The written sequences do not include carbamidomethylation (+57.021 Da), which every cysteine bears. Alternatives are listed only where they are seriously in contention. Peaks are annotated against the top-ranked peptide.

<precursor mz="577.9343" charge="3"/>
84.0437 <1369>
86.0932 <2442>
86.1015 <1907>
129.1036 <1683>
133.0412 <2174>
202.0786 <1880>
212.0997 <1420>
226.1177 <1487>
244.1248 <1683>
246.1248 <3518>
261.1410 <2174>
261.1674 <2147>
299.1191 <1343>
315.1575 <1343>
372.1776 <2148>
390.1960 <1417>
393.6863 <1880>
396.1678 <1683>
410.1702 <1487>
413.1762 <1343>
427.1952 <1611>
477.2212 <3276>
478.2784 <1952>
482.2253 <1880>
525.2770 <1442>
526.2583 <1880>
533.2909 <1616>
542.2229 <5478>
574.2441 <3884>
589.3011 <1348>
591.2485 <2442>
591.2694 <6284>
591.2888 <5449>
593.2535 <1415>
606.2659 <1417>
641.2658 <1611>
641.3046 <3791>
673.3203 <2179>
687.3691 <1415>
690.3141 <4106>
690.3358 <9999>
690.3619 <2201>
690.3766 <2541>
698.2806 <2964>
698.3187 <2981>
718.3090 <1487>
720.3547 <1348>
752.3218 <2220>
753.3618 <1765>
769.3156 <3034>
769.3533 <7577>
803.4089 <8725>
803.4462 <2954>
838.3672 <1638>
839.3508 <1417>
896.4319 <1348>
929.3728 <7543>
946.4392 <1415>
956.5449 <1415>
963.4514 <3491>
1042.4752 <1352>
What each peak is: 84.0437 is immonium E-H2O | 86.0932 is immonium L/I | 133.0412 is immonium C(cam) | 244.1248 is y2-NH3 | 390.1960 is y3 | 477.2212 is y4 | 482.2253 is y8²⁺ | 526.2583 is int PNSQV | 542.2229 is b5 | 574.2441 is y5-NH3 | 591.2694 is y5 | 673.3203 is y6-NH3 | 690.3358 is y6 | 698.3187 is b7 | 752.3218 is b8-NH3 | 769.3533 is b8 | 803.4089 is y7 | 929.3728 is b9 | 946.4392 is y8-NH3 | 963.4514 is y8 | 1042.4752 is b10
Rank 1: DPNSQVGACIVNSENK
Confidence: 99%
Elemental formula: C69H114N22O28S
Calculated monoisotopic mass: 1730.7894 Da
Precursor error: -4.8 ppm
Share of listed intensity explained: 49%
Backbone bonds with an ion: 8 of 15

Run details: The sample is from Homo sapiens. enzyme=trypsin. Recorded on TripleTOF 5600.